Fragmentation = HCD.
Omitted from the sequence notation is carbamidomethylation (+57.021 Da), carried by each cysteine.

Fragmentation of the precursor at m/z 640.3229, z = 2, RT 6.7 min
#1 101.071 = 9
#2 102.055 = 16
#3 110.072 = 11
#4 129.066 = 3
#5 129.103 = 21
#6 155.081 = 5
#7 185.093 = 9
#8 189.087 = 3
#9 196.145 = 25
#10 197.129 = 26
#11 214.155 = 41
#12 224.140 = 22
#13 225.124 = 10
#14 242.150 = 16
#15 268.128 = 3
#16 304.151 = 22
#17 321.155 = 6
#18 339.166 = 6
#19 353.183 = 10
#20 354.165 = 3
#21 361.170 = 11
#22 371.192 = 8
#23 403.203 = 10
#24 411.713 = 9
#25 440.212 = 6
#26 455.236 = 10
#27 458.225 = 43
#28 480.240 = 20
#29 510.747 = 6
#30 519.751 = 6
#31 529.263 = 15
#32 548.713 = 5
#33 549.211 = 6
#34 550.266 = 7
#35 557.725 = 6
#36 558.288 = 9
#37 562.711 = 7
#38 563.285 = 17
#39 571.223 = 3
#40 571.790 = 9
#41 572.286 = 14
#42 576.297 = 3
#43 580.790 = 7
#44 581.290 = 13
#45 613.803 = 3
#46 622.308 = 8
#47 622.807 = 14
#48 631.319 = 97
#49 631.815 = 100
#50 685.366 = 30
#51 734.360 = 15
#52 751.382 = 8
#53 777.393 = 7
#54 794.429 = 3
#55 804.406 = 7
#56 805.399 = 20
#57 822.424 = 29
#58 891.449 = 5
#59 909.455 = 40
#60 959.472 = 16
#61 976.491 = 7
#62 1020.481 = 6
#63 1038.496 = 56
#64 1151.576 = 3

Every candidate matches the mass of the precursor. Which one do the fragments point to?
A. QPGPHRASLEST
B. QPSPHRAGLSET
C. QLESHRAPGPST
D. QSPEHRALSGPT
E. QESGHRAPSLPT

C. Ion matches (b and y): 3 for A, 3 for B, 18 for C, 4 for D and 3 for E.

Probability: 0.99
Peak assignments:
101.07 a1
102.06 y1-H2O
110.07 H immonium
155.08 int PG
185.09 int PS
189.09 y2-H2O
214.16 a2
224.14 b2-H2O
225.12 b2-NH3
242.15 b2
304.15 y3
339.17 int PGPS
353.18 b3-H2O
354.17 b3-NH3
361.17 y4
371.19 b3
403.20 b7-NH3^2+
411.71 b7^2+
440.21 b4-H2O
455.24 y9^2+
458.23 b4
480.24 b9-NH3^2+
510.75 y10-H2O^2+
519.75 y10^2+
529.26 y6
571.79 b11-H2O^2+
572.29 b11-NH3^2+
576.30 y11^2+
580.79 b11^2+
631.32 p-H2O^2+
631.82 p-NH3^2+
685.37 y7
734.36 b6-NH3
751.38 b6
794.43 a7
804.41 b7-H2O
805.40 b7-NH3
822.42 b7
891.45 y9-H2O
909.46 y9
959.47 b9-NH3
976.49 b9
1020.48 y10-H2O
1038.50 y10
1151.58 y11